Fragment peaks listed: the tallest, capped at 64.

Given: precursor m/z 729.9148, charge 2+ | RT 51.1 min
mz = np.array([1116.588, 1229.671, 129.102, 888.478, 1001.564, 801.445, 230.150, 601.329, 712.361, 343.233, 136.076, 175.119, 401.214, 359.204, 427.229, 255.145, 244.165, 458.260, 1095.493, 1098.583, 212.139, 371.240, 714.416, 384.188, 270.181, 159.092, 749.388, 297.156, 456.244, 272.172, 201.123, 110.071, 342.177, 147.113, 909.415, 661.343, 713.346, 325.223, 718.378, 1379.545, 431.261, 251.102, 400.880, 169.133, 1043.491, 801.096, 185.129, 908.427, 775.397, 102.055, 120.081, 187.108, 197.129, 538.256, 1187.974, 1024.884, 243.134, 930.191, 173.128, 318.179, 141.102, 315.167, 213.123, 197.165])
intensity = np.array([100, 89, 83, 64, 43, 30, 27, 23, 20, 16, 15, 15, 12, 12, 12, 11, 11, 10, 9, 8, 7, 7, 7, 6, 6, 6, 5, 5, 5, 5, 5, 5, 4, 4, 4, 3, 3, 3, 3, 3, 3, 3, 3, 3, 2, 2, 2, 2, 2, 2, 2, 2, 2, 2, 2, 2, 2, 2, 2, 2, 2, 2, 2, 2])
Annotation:
y10 1116.588
y11 1229.671
y8 888.478
y9 1001.564
y7 801.445
b2 230.150
y5 601.329
b3 343.233
y1 175.119
y3 401.214
b4 458.260
y10-18 1098.583
b2-18 212.139
y6 714.416
y3-17 384.188
LS internal 201.123
b3-18 325.223
imm. E 102.055
LS-28 internal 173.128
b2-17 213.123
Putative peptide: TKIDLSSLSLPER
Certainty: secure
Modifications: none | Formula: C63H111N17O22 | Matched intensity: 62% | Cleavages seen: 9 of 12 | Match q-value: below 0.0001 | Protein match: Large ribosomal subunit protein eL6 (A0A5K4FBP0) | Neutral mass: 1457.815 Da | Order not fixed by the main ion series: T1-K2, S9-L10, P11-E12

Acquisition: Sample: Schistosoma mansoni. Recorded for this sample: material: esophageal fragment; time: adult, 45 days after mouse infection. enzyme=trypsin.